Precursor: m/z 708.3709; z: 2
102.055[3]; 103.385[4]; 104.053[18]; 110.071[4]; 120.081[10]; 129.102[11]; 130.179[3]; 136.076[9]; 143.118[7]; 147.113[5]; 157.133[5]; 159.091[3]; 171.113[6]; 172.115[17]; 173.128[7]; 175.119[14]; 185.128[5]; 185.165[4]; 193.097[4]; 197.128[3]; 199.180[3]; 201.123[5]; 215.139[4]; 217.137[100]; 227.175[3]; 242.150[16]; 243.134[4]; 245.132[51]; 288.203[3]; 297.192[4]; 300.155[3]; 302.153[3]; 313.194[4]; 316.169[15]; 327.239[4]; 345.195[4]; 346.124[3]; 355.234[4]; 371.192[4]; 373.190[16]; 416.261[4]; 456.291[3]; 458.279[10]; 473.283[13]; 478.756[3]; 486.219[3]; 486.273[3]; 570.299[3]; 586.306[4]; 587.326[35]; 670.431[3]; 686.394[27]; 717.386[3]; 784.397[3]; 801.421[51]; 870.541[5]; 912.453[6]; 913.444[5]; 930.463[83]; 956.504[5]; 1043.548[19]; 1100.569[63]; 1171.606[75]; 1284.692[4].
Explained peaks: y1+ = 175.119, y2+ = 288.203, y4+ = 416.261, y5+ = 473.283, y6+ = 587.326, y7+ = 686.394, y8+ = 801.421, y9+ = 930.463, y10+ = 1043.548, y11+ = 1100.569, y12+ = 1171.606, y12++ = 586.306, y13+ = 1284.692, b2+ = 245.132, b3+ = 316.169, b4+ = 373.190, b5+ = 486.273, y6-NH3+ = 570.299, y8-NH3+ = 784.397, y9-H2O+ = 912.453, y9-NH3+ = 913.444, a2+ = 217.137, a4+ = 345.195, a5+ = 458.279, GL-CO internal = 143.118, LA-CO internal = 157.133, GL internal = 171.113, LA internal = 185.128, LE-CO internal = 215.139, LAG internal = 242.150, LE internal = 243.134, GLE internal = 300.155, LAGL internal = 355.234, AGLE internal = 371.192, imm. E = 102.055, imm. M = 104.053
Best candidate: MLAGLEDVNGGAIR
Confidence in the match: very strong
Mods: none
Molecular formula: C59H102N18O20S
Monoisotopic mass: 1414.7238 Da
Backbone bonds with an ion: 12 of 13
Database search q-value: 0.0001
Observed mass: 1414.727 Da

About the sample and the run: Digestion protease: trypsin. Precursors were fragmented using HCD; instrument: Orbitrap Exploris 480.